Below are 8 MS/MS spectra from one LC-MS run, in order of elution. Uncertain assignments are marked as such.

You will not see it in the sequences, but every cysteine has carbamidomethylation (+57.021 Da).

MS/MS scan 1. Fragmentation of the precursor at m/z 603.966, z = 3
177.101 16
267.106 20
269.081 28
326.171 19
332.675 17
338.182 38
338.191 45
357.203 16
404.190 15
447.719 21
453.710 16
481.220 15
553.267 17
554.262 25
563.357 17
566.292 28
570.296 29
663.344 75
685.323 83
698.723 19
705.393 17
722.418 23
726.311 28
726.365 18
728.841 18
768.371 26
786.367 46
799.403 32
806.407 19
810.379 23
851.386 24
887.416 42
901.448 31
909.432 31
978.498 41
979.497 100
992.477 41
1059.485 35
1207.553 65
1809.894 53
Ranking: {"HETISQGGVTHPIDYR": "probable, 90%"}
Calculated monoisotopic mass: 1808.8806 Da
Residues whose order the peaks leave open: H1-E2, T3-G8, T10-H11, I13-D14, Y15-R16
Explained peaks:
177.101 16 unassigned
267.106 20 b2
269.081 28 unassigned
326.171 19 internal PID
332.675 17 unassigned
338.182 38 y2
338.191 45 unassigned
357.203 16 unassigned
404.190 15 unassigned
447.719 21 unassigned
453.710 16 unassigned
481.220 15 unassigned
553.267 17 unassigned
554.262 25 unassigned
563.357 17 unassigned
566.292 28 y4
570.296 29 unassigned
663.344 75 y5
685.323 83 unassigned
698.723 19 unassigned
705.393 17 unassigned
722.418 23 unassigned
726.311 28 unassigned
726.365 18 unassigned
728.841 18 unassigned
768.371 26 unassigned
786.367 46 unassigned
799.403 32 unassigned
806.407 19 unassigned
810.379 23 b8
851.386 24 unassigned
887.416 42 unassigned
901.448 31 y7
909.432 31 b9
978.498 41 unassigned
979.497 100 unassigned
992.477 41 b10-H2O
1059.485 35 unassigned
1207.553 65 unassigned
1809.894 53 unassigned

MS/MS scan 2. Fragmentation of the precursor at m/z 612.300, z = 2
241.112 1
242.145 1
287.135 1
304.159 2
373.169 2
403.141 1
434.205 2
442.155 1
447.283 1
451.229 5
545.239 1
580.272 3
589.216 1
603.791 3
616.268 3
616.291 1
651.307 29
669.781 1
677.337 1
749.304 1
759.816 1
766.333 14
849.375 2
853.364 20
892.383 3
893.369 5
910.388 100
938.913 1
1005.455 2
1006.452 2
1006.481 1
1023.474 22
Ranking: {"SLLGSDAEFER": "secure, 99%"}
Calculated monoisotopic mass: 1222.5830 Da
Residues whose order the peaks leave open: S1-L2, E10-R11
Explained peaks:
241.112 1 unassigned
242.145 1 unassigned
287.135 1 y2-NH3
304.159 2 y2
373.169 2 internal LGSD
403.141 1 internal SDAE
434.205 2 y3-NH3
442.155 1 unassigned
447.283 1 unassigned
451.229 5 y3
545.239 1 unassigned
580.272 3 y4
589.216 1 unassigned
603.791 3 p-NH3(2+)
616.268 3 unassigned
616.291 1 unassigned
651.307 29 y5
669.781 1 unassigned
677.337 1 unassigned
749.304 1 y6-NH3
759.816 1 unassigned
766.333 14 y6
849.375 2 unassigned
853.364 20 y7
892.383 3 y8-H2O
893.369 5 y8-NH3
910.388 100 y8
938.913 1 unassigned
1005.455 2 y9-H2O
1006.452 2 y9-NH3
1006.481 1 unassigned
1023.474 22 y9

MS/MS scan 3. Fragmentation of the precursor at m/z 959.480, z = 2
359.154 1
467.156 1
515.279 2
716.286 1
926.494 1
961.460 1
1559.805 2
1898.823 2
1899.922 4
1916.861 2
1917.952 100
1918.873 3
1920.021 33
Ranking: {"KDDPLTNLNNAFEVAEK": "uncertain, 55%"}
Explained peaks:
359.154 1 b3
467.156 1 unassigned
515.279 2 unassigned
716.286 1 unassigned
926.494 1 unassigned
961.460 1 unassigned
1559.805 2 y14
1898.823 2 unassigned
1899.922 4 unassigned
1916.861 2 unassigned
1917.952 100 p
1918.873 3 unassigned
1920.021 33 unassigned

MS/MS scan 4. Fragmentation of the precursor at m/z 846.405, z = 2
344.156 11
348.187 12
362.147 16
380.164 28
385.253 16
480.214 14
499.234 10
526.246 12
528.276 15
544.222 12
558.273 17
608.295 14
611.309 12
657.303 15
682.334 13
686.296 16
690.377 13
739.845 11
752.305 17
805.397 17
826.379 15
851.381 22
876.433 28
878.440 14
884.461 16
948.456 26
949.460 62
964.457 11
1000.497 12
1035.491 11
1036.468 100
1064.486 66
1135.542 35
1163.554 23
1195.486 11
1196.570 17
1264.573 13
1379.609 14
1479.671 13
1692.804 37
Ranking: {"DLADELALVDVM(ox)EDK": "probable, 90%"}
Calculated monoisotopic mass: 1690.7971 Da
Residues whose order the peaks leave open: D1-E5, D10-K15
Explained peaks:
344.156 11 unassigned
348.187 12 unassigned
362.147 16 unassigned
380.164 28 unassigned
385.253 16 unassigned
480.214 14 unassigned
499.234 10 unassigned
526.246 12 unassigned
528.276 15 unassigned
544.222 12 b5
558.273 17 unassigned
608.295 14 unassigned
611.309 12 unassigned
657.303 15 b6
682.334 13 unassigned
686.296 16 unassigned
690.377 13 unassigned
739.845 11 unassigned
752.305 17 y6
805.397 17 unassigned
826.379 15 unassigned
851.381 22 y7
876.433 28 unassigned
878.440 14 unassigned
884.461 16 unassigned
948.456 26 unassigned
949.460 62 unassigned
964.457 11 y8
1000.497 12 unassigned
1035.491 11 y9
1036.468 100 unassigned
1064.486 66 unassigned
1135.542 35 unassigned
1163.554 23 unassigned
1195.486 11 unassigned
1196.570 17 unassigned
1264.573 13 unassigned
1379.609 14 unassigned
1479.671 13 unassigned
1692.804 37 unassigned
Probable second peptide in the scan: TLVDEVCADESVLSR/2 at m/z 846.91, with b5 at 558.273; y7 at 805.397; y8 at 876.433; y9 at 1036.468; y11 at 1264.573

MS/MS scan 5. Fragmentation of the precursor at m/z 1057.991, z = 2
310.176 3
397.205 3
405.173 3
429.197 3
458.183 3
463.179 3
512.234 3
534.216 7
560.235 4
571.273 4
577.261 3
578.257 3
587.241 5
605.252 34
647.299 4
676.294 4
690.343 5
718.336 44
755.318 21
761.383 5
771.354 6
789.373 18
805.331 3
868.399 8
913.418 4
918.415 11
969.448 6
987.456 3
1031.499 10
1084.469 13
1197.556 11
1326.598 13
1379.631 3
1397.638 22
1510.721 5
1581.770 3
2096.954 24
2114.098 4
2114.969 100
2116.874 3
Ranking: {"AAFDEAIAELDTLNEDSYK": "secure, 99%"}
Calculated monoisotopic mass: 2113.9692 Da
Residues whose order the peaks leave open: A1-F3, N14-E15, Y18-K19
Explained peaks:
310.176 3 y2
397.205 3 y3
405.173 3 b4
429.197 3 internal DEAI
458.183 3 unassigned
463.179 3 internal AFDE
512.234 3 y4
534.216 7 b5
560.235 4 unassigned
571.273 4 unassigned
577.261 3 a6
578.257 3 unassigned
587.241 5 b6-H2O
605.252 34 b6
647.299 4 unassigned
676.294 4 unassigned
690.343 5 a7
718.336 44 b7
755.318 21 y6
761.383 5 a8
771.354 6 unassigned
789.373 18 b8
805.331 3 unassigned
868.399 8 y7
913.418 4 y16(2+)
918.415 11 b9
969.448 6 y8
987.456 3 unassigned
1031.499 10 b10
1084.469 13 y9
1197.556 11 y10
1326.598 13 y11
1379.631 3 y12-H2O
1397.638 22 y12
1510.721 5 y13
1581.770 3 unassigned
2096.954 24 unassigned
2114.098 4 unassigned
2114.969 100 p
2116.874 3 unassigned

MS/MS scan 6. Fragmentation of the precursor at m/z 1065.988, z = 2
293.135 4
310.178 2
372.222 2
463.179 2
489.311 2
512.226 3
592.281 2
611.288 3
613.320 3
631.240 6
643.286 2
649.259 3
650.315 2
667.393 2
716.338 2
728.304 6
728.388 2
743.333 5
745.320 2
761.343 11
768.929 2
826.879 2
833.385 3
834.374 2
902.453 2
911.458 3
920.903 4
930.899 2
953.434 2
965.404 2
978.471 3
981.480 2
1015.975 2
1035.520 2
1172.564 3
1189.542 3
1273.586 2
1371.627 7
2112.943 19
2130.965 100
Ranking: {"QAFDDAIAELDTLSEDSYK": "probable, 90%"}
Calculated monoisotopic mass: 2129.9641 Da
Residues whose order the peaks leave open: Q1-I7, A8-D11, T12-L13, S14-E15, D16-S17, Y18-K19
Explained peaks:
293.135 4 unassigned
310.178 2 y2
372.222 2 unassigned
463.179 2 unassigned
489.311 2 unassigned
512.226 3 y4
592.281 2 unassigned
611.288 3 unassigned
613.320 3 unassigned
631.240 6 b6-NH3
643.286 2 unassigned
649.259 3 unassigned
650.315 2 unassigned
667.393 2 unassigned
716.338 2 unassigned
728.304 6 y6
728.388 2 unassigned
743.333 5 b7-H2O
745.320 2 unassigned
761.343 11 b7
768.929 2 unassigned
826.879 2 y15-NH3(2+)
833.385 3 unassigned
834.374 2 unassigned
902.453 2 unassigned
911.458 3 unassigned
920.903 4 unassigned
930.899 2 unassigned
953.434 2 unassigned
965.404 2 unassigned
978.471 3 unassigned
981.480 2 unassigned
1015.975 2 unassigned
1035.520 2 unassigned
1172.564 3 unassigned
1189.542 3 b11
1273.586 2 unassigned
1371.627 7 unassigned
2112.943 19 unassigned
2130.965 100 p

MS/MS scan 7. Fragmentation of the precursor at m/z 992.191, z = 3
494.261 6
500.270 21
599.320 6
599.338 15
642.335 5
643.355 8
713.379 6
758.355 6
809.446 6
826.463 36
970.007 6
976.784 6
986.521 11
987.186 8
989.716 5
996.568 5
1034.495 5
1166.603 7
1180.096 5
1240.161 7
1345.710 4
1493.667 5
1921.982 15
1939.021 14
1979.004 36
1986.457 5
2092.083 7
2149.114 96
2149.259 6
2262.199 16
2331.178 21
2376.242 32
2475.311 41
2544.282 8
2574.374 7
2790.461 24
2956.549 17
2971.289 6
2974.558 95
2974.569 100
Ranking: {"AITDVVNIGIGGSDLGPLM(ox)VTEALKPYSK": "probable, 90%"}
Calculated monoisotopic mass: 2973.5733 Da
Residues whose order the peaks leave open: A1-I2, T3-D4, G12-V20, T21-K25, P26-K29
Explained peaks:
494.261 6 y4
500.270 21 b5
599.320 6 unassigned
599.338 15 b6
642.335 5 unassigned
643.355 8 unassigned
713.379 6 b7
758.355 6 unassigned
809.446 6 unassigned
826.463 36 b8
970.007 6 unassigned
976.784 6 unassigned
986.521 11 p-NH3(3+)
987.186 8 unassigned
989.716 5 unassigned
996.568 5 b10
1034.495 5 unassigned
1166.603 7 unassigned
1180.096 5 unassigned
1240.161 7 unassigned
1345.710 4 unassigned
1493.667 5 unassigned
1921.982 15 y18
1939.021 14 b20
1979.004 36 y19
1986.457 5 unassigned
2092.083 7 y20
2149.114 96 y21
2149.259 6 unassigned
2262.199 16 y22
2331.178 21 unassigned
2376.242 32 y23
2475.311 41 y24
2544.282 8 unassigned
2574.374 7 y25
2790.461 24 y27
2956.549 17 unassigned
2971.289 6 unassigned
2974.558 95 unassigned
2974.569 100 p

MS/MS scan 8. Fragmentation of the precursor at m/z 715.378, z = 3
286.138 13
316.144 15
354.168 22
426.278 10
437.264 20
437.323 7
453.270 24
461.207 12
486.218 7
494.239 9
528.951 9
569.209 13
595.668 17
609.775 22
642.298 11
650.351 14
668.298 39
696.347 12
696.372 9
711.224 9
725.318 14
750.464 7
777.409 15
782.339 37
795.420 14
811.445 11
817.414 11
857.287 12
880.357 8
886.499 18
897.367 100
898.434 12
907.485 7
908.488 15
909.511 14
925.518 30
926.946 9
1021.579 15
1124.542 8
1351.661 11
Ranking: {"LVPLLEAGDIIIDGGNSEYR": "probable, 90%"}
Calculated monoisotopic mass: 2143.1161 Da
Residues whose order the peaks leave open: L1-I12, N16-R20
Explained peaks:
286.138 13 internal GDI
316.144 15 unassigned
354.168 22 unassigned
426.278 10 unassigned
437.264 20 unassigned
437.323 7 unassigned
453.270 24 internal PLLE
461.207 12 unassigned
486.218 7 unassigned
494.239 9 unassigned
528.951 9 unassigned
569.209 13 unassigned
595.668 17 unassigned
609.775 22 unassigned
642.298 11 unassigned
650.351 14 unassigned
668.298 39 y5
696.347 12 unassigned
696.372 9 unassigned
711.224 9 unassigned
725.318 14 y6
750.464 7 unassigned
777.409 15 unassigned
782.339 37 y7
795.420 14 unassigned
811.445 11 unassigned
817.414 11 unassigned
857.287 12 unassigned
880.357 8 unassigned
886.499 18 unassigned
897.367 100 y8
898.434 12 unassigned
907.485 7 unassigned
908.488 15 unassigned
909.511 14 unassigned
925.518 30 unassigned
926.946 9 unassigned
1021.579 15 unassigned
1124.542 8 unassigned
1351.661 11 unassigned

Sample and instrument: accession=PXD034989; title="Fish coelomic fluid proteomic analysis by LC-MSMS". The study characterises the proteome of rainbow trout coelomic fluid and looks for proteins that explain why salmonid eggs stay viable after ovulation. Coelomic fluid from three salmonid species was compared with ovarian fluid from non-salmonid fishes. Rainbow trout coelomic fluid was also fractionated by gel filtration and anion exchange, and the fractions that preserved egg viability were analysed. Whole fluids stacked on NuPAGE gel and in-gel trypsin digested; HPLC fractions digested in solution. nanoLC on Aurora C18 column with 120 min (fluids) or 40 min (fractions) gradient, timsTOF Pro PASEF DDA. The protease here was trypsin. Analysis was carried out on timsTOF Pro.